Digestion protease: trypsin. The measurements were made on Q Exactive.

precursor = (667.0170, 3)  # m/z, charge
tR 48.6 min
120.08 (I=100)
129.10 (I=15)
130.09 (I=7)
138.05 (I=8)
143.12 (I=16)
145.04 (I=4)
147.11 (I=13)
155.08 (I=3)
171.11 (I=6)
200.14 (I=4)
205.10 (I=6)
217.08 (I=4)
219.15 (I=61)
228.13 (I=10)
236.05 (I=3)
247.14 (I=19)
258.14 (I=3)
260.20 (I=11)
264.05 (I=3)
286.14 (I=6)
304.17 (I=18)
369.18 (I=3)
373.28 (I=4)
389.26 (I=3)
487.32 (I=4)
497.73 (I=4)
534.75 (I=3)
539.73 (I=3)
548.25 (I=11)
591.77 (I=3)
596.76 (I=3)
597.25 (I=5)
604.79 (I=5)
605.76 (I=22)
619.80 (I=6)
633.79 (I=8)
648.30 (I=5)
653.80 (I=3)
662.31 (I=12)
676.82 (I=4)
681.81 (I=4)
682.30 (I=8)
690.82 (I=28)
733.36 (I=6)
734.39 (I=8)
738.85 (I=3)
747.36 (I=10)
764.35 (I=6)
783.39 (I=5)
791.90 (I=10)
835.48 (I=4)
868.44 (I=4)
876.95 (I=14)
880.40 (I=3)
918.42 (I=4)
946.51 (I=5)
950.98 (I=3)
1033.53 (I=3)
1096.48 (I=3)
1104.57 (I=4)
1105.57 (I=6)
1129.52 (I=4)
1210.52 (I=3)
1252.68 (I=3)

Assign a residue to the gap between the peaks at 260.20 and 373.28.
The spacing of 113.08 matches leucine or isoleucine (L/I), whose residue mass is 113.08.

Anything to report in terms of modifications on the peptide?
No.

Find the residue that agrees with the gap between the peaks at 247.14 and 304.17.
The separation is 57.03, consistent with glycine (G) at residue mass 57.02.

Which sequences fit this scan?
VFGIDTNSSSRPNHNIIK
Conf.: 99%

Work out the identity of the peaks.
imm. F 120.08
y1-H2O 129.10
y1-NH3 130.09
internal GI-CO 143.12
y1 147.11
internal GI 171.11
internal NI-CO 200.14
internal FG 205.10
internal DT 217.08
a2 219.15
internal NI 228.13
b2 247.14
y2 260.20
internal GID 286.14
b3 304.17
y3 373.28
y4 487.32
y13(2+) 734.39
y14-NH3(2+) 783.39
y14(2+) 791.90
y7 835.48
y16-NH3(2+) 868.44
y16(2+) 876.95
y11 1252.68

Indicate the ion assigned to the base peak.
For m/z 120.08, the assignment is imm. F: the immonium ion of phenylalanine.

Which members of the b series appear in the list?
b2 and b3.